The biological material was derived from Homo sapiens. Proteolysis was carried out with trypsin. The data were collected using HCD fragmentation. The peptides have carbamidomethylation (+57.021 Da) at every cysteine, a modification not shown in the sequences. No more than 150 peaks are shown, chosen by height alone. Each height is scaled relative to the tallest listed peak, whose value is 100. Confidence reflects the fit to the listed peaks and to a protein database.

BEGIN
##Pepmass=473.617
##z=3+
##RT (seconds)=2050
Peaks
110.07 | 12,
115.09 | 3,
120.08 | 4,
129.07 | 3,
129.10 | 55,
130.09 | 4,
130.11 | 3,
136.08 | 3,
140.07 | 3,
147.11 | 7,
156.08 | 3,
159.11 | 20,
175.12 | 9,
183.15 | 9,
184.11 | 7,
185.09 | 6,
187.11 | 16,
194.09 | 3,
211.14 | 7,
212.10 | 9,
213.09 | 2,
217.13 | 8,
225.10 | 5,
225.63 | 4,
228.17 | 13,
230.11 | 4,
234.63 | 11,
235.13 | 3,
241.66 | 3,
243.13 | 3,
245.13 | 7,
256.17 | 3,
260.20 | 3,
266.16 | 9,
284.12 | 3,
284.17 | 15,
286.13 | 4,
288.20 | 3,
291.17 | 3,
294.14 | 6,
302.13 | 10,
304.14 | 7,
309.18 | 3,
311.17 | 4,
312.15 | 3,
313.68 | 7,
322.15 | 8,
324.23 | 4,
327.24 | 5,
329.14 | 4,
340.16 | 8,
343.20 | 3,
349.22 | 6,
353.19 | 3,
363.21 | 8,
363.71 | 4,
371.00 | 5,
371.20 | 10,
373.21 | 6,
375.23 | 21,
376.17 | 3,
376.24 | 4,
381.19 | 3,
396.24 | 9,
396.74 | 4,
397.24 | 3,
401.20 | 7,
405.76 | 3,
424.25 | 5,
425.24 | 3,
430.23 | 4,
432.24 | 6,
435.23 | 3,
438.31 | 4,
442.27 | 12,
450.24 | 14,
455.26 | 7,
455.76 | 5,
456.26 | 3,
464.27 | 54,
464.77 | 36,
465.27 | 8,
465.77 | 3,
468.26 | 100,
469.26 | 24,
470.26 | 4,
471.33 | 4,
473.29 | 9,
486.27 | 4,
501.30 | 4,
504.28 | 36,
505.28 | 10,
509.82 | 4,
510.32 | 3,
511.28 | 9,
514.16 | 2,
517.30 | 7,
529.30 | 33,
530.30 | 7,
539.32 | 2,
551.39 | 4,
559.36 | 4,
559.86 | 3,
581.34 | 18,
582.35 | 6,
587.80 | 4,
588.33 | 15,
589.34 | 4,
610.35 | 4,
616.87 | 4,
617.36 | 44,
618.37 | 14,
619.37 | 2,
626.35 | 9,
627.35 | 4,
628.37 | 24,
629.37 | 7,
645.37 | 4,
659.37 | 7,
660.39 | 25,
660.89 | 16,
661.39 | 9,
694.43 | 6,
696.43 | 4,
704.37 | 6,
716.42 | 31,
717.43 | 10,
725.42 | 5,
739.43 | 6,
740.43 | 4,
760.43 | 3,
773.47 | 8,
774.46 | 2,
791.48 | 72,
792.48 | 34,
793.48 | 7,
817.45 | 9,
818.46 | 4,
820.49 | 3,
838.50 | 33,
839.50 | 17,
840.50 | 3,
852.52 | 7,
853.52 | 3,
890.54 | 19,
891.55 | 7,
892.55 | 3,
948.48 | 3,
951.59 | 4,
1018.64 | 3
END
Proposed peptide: VSDVKVPLLPSHK
Match probability: 0.99
PTMs: none
Formula: C65H111N17O18
Calculated mass: 1417.8293 Da
Intensity explained: 61%
Species: Homo sapiens
Order not shown by the fragments: none
Annotation: 110.07: H immonium, 129.10: y1-H2O, 130.09: y1-NH3, 130.11: y1-H2O isotope, 147.11: y1, 159.11: a2, 183.15: internal PL-CO, 185.09: internal PS, 187.11: b2, 211.14: internal PL, 225.10: internal SH, 225.63: y4-H2O++, 228.17: internal VK, 234.63: y4++, 235.13: y4++ isotope, 266.16: y2-H2O, 284.12: b3-H2O, 284.17: y2, 291.17: y5++, 302.13: b3, 304.14: internal PSH-H2O, 322.15: internal PSH, 324.23: internal PLL, 327.24: internal VKV, 343.20: internal DVK, 353.19: y3-H2O, 363.21: b7++, 363.71: b7++ isotope, 371.20: y3, 373.21: a4, 396.24: y7++, 396.74: y7++ isotope, 397.24: y7++ 2nd isotope, 401.20: b4, 430.23: internal SDVK, 435.23: internal LPSH, 438.31: internal KVPL, 442.27: internal DVKV, 450.24: y4-H2O, 468.26: y4, 469.26: y4 isotope, 470.26: y4 2nd isotope, 501.30: a5, 509.82: y9++, 510.32: y9++ isotope, 511.28: b5-H2O, 529.30: b5, 530.30: b5 isotope, 559.36: y10++, 559.86: y10++ isotope, 581.34: y5, 582.35: y5 isotope, 610.35: b6-H2O, 616.87: y11++, 628.37: b6, 629.37: b6 isotope, 645.37: internal PLLPSH, 660.39: y12++, 660.89: y12++ isotope, 661.39: y12++ 2nd isotope, 694.43: y6, 725.42: b7, 773.47: y7-H2O, 791.48: y7, 792.48: y7 isotope, 793.48: y7 2nd isotope, 820.49: b8-H2O, 838.50: b8, 839.50: b8 isotope, 840.50: b8 2nd isotope, 890.54: y8, 891.55: y8 isotope, 892.55: y8 2nd isotope, 951.59: b9, 1018.64: y9